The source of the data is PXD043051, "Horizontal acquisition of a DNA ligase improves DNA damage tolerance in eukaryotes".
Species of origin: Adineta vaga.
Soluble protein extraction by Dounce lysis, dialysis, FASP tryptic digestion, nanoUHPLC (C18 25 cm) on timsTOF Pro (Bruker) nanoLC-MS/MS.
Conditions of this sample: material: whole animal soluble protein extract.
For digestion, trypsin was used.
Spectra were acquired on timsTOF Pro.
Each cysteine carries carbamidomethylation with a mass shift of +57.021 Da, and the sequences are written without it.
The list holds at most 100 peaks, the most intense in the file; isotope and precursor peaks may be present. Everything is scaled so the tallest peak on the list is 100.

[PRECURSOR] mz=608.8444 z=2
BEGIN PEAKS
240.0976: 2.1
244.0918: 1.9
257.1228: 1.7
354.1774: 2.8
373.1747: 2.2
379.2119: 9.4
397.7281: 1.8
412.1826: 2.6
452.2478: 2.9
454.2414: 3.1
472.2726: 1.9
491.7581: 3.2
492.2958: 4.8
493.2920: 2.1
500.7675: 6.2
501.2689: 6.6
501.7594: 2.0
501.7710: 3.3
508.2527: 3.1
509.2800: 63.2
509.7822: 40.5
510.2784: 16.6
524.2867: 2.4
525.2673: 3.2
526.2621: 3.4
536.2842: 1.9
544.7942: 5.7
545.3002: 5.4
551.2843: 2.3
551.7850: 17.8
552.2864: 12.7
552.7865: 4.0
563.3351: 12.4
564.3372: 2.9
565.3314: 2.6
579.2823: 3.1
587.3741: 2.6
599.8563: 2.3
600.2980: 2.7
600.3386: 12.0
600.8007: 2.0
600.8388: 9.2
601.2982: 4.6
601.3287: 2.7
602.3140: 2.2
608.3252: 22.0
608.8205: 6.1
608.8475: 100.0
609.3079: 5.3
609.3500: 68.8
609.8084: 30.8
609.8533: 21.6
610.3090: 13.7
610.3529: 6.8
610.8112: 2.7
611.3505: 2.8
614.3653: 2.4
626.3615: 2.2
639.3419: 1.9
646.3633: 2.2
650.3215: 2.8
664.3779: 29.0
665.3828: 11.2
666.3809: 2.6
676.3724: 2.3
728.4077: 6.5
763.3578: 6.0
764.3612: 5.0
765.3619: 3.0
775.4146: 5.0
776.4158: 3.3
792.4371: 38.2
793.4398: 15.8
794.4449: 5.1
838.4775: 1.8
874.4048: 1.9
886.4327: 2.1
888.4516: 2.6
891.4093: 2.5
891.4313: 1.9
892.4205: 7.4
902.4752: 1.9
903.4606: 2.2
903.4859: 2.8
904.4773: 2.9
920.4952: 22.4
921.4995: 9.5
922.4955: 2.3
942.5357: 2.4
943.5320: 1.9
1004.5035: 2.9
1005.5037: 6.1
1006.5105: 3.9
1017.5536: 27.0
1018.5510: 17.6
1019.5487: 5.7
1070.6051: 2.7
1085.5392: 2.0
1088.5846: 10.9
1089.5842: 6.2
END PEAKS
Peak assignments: 608.8475 -> precursor²⁺ | 609.3500 -> precursor²⁺ isotope | 509.2800 -> y9²⁺ | 509.7822 -> y9²⁺ isotope | 792.4371 -> y7 | 664.3779 -> y6 | 1017.5536 -> y9 | 920.4952 -> y8 | 609.8533 -> precursor²⁺ 2nd isotope | 1018.5510 -> y9 isotope | 793.4398 -> y7 isotope | 563.3351 -> y5 | 600.3386 -> precursor-NH3²⁺ | 665.3828 -> y6 isotope | 1088.5846 -> y10 | 921.4995 -> y8 isotope | 379.2119 -> y3 | 600.8388 -> precursor-NH3²⁺ isotope | 610.3529 -> precursor²⁺ 3rd isotope | 501.2689 -> y9-NH3²⁺ isotope | 1089.5842 -> y10 isotope | 500.7675 -> y9-NH3²⁺ | 1019.5487 -> y9 2nd isotope | 544.7942 -> y10²⁺ | 545.3002 -> y10²⁺ isotope | 794.4449 -> y7 2nd isotope | 775.4146 -> y7-NH3 | 492.2958 -> y4 | 526.2621 -> int(PQQTA) | 501.7710 -> y9-NH3²⁺ 2nd isotope | 776.4158 -> y7-NH3 isotope | 564.3372 -> y5 isotope | 354.1774 -> int(PQQ) | 666.3809 -> y6 2nd isotope | 922.4955 -> y8 2nd isotope | 903.4606 -> y8-NH3 | 646.3633 -> y6-H2O | 902.4752 -> y8-H2O | 536.2842 -> b5-NH3 | 639.3419 -> int(PQQTAI) | 838.4775 -> b8 | 257.1228 -> int(QQ)
Best match: KAPQQTAIGFR
ID confidence: confident
Modified residues: none
Error: +1.5 ppm
Explained intensity: 69%
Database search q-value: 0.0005
Precursor neutral mass: 1215.674 Da